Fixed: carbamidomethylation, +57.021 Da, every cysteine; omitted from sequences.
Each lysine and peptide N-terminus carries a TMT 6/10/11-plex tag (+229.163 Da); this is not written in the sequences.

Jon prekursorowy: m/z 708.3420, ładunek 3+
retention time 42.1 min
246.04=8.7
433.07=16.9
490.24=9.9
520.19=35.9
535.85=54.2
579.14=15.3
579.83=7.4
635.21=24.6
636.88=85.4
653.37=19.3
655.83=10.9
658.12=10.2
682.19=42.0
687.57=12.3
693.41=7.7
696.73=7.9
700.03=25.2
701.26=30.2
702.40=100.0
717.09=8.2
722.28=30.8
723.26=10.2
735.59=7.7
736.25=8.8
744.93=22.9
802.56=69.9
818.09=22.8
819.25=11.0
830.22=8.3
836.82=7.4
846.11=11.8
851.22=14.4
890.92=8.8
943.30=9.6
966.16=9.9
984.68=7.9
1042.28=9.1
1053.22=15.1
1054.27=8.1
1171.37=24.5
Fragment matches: 433.07: y2 +GK; 520.19: y3 +S; 635.21: y4 +D; 722.28: y5 +S; 851.22: y6 +E; 966.16: y7 +D; 1053.22: y8 +S; 653.37: y10^2 +HD; 890.92: y14^2; 490.24: b2 +LF; 658.12: b4 +PA; 818.09: b5 +C; 535.85: b7^2 +HD; 579.14: b8^2 +S; 636.88: b9^2 +D; 701.26: b10^2 +E; 744.93: b11^2 +S; 802.56: b12^2 +D; 846.11: b13^2 +S; 735.59: b11-H2O^2; 836.82: b13-H2O^2; 702.40: precursor-H2O^3; 723.26: y5 iso1; 819.25: b5 iso1; 1054.27: y8 iso1
Peptide: LFPACHDSDESDSGK, probability 0.99
Modified residues: only the fixed ones | Formula: C84[13C]8H141N21[15N]2O32S | Theoretical neutral mass: 2122.0043 Da | Mass error: -0.1 ppm | Intensity explained: 77% | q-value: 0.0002 | Source protein: DNA (cytosine-5)-methyltransferase 3A (Dnmt3a, O88508) | Species: Mus musculus | Precursor neutral mass: 2122.004 Da

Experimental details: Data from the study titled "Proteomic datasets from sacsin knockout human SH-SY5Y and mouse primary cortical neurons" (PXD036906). Sample from Mus musculus. The digestion used trypsin. The method of fragmentation was CID. Fragment tolerance: 0.5 m/z.